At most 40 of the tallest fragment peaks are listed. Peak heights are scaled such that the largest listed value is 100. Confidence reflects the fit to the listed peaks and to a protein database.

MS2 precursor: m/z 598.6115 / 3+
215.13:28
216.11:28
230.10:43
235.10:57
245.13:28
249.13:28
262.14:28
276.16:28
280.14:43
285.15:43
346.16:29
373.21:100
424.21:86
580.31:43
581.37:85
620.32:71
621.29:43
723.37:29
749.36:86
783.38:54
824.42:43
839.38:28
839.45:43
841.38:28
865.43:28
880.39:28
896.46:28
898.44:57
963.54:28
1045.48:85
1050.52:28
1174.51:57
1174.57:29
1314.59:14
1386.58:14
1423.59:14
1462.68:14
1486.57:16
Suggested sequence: AAHGSPVEFDC[Carbamidomethyl]IHPEK
P(correct): 90%
Modified residues: carbamidomethylation on C11
Formula: C78H116N22O25S
Error: -4.2 ppm
Intensity explained: 33%
Backbone bonds with an ion: 5 of 15
Precursor neutral mass: 1792.813 Da
Order not fixed by the main ion series: A1-H3, G4-V7, F9-D10, C11-H13, P14-K16
Assignments: 373.21 is y3; 749.36 is b8; 1045.48 is y8; 620.32 is b7; 1174.51 is y9; 783.38 is y6; 280.14 is b3; 880.39 is y7-18

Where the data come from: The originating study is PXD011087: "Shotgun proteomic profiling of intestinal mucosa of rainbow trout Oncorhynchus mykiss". This sample is of Oncorhynchus mykiss origin. Posterior intestinal mucosa scraped, pooled from 3 fish, lysed in urea/thiourea/CHAPS buffer, FASP digestion with trypsin/Lys-C, iRT peptides spiked; microflow C18 LC on TripleTOF 5600+, information-dependent acquisition (Top-40) for library, SWATH for quantification. Conditions of this sample: material: posterior intestinal mucosa; treatment: mock exposure (sterile tryptic soya broth); time: 3 days post exposure; extract: FASP tryptic digest. The digest was prepared with trypsin. Run on TripleTOF 5600.